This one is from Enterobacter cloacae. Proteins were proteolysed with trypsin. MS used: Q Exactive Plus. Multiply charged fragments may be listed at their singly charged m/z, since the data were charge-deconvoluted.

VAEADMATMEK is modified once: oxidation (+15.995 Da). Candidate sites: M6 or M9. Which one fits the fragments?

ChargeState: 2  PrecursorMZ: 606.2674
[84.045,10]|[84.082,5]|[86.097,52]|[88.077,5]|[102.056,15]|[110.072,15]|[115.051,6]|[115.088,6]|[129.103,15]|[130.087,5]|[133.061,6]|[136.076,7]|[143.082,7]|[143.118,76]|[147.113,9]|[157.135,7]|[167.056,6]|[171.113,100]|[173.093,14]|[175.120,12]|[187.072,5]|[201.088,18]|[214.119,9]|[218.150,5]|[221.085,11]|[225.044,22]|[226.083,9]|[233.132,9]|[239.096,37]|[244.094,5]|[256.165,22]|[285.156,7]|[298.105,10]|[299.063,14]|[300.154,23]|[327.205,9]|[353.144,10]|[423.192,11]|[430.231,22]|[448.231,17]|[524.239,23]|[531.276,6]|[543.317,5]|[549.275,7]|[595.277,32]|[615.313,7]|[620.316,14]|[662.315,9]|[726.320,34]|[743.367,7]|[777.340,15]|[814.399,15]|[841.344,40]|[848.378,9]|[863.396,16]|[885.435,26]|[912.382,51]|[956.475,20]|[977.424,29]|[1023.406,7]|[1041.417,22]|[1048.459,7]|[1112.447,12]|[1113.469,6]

M9 accounts for y3 at 423.192, y4 at 524.239 and y5 at 595.277, which M6 cannot do. Modified at M9: VAEADMATM(+15.99)EK.

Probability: 99%
Identified fragments:
84.045 immonium E-H2O
84.082 immonium K-NH3
102.056 immonium E
129.103 y1-H2O
130.087 y1-NH3
143.118 a2
147.113 y1
171.113 b2
173.093 int. AT
187.072 int. AD
201.088 int. AE
300.154 b3
423.192 y3
524.239 y4
531.276 y5-CH4SO
595.277 y5
662.315 y6-CH4SO
726.320 y6
841.344 y7
848.378 y8-CH4SO
912.382 y8
977.424 y9-CH4SO
1023.406 y9-H2O
1041.417 y9
1048.459 y10-CH4SO